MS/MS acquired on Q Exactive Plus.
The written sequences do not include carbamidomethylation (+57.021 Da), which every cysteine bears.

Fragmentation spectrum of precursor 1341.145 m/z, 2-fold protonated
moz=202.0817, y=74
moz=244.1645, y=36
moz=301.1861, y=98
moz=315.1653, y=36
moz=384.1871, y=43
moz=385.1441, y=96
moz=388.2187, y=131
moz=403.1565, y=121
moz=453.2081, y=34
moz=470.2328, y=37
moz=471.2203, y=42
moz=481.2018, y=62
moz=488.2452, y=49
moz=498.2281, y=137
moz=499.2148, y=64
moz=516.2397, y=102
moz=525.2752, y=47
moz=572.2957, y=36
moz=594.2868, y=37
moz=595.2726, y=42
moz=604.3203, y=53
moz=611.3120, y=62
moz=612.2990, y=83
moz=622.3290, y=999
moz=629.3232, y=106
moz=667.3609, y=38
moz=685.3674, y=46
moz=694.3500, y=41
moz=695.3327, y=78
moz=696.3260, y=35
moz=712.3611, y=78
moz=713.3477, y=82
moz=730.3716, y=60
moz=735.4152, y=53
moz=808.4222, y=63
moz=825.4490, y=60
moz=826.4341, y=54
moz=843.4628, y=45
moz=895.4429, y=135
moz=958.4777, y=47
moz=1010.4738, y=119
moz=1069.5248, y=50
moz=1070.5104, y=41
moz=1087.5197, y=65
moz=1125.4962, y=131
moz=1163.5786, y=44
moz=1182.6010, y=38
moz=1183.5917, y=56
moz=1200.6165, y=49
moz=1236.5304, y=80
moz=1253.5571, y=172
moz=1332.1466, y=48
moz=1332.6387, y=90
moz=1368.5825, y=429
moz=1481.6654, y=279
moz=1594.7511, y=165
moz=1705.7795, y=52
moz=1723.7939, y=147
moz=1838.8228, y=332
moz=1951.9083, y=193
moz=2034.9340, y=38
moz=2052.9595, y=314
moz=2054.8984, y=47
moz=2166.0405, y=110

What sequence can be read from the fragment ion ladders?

With a charge of 2+, the precursor at m/z 1341.145 amounts to 2680.275 Da as a neutral molecule.

For the y series, read from the C-terminus and start from water plus a proton (19.018):
y2 244.1645: +225.1467 = a gap that could be K + P
y3 301.1861: +57.0216 = G
y4 388.2187: +87.0326 = S
y5 525.2752: +137.0565 = H
y6 622.3290: +97.0538 = P
y7 735.4152: +113.0862 = L/I
y8 895.4429: +160.0277 = C(+57.02)
y9 1010.4738: +115.0309 = D
y10 1125.4962: +115.0224 = D
y11 1253.5571: +128.0609 = Q
y12 1368.5825: +115.0254 = D
y13 1481.6654: +113.0829 = L/I
y14 1594.7511: +113.0857 = L/I
y15 1723.7939: +129.0428 = E
y16 1838.8228: +115.0289 = D
y17 1951.9083: +113.0855 = L/I
y18 2052.9595: +101.0512 = T
y19 2166.0405: +113.0810 = L/I
Last y ion to whole peptide (MH+): 515.24 = a stretch that the mass alone does not identify

For the b series, read from the N-terminus and start from a proton (1.007):
b2 202.0817: +201.0744 = a gap that could be N + S
b4 403.1565: +201.0748 = a gap that could be N + S
b5 516.2397: +113.0832 = L/I
b6 629.3232: +113.0835 = L/I
b7 730.3716: +101.0484 = T
b8 843.4628: +113.0912 = L/I
b9 958.4777: +115.0149 = D
b10 1087.5197: +129.0420 = E
b11 1200.6165: +113.0968 = L/I

These steps get as far as <gap 201.0744><gap 201.0748>LLTLDELLDQDDCLPHSG<gap 225.1467>, leaving the gaps open. L stands for leucine or isoleucine, which have the same mass.

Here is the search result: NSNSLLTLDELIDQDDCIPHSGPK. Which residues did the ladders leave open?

201.0744 = NS (calculated 201.075)
201.0748 = NS (calculated 201.075)
225.1467 = PK (calculated 225.148)
Peptide mass: 2680.265 Da (calculated).

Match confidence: 0.99
Assigned peaks: 244.16 y2 | 301.19 y3 | 388.22 y4 | 525.28 y5 | 622.33 y6 | 735.42 y7 | 895.44 y8 | 1010.47 y9 | 1125.50 y10 | 1253.56 y11 | 1368.58 y12 | 1481.67 y13 | 1594.75 y14 | 1723.79 y15 | 1838.82 y16 | 1951.91 y17 | 2052.96 y18 | 2166.04 y19 | 202.08 b2 | 403.16 b4 | 516.24 b5 | 629.32 b6 | 730.37 b7 | 843.46 b8 | 958.48 b9 | 1087.52 b10 | 1200.62 b11 | 604.32 y6-H2O | 1236.53 y11-NH3 | 1705.78 y15-H2O | 2034.93 y18-H2O | 385.14 b4-H2O | 498.23 b5-H2O | 499.21 b5-NH3 | 611.31 b6-H2O | 612.30 b6-NH3 | 712.36 b7-H2O | 713.35 b7-NH3 | 825.45 b8-H2O | 826.43 b8-NH3 | 1069.52 b10-H2O | 1182.60 b11-H2O | 488.25 a5 | 315.17 internal-NSL | 1070.51 b10-H2O+i | 1183.59 b11-H2O+i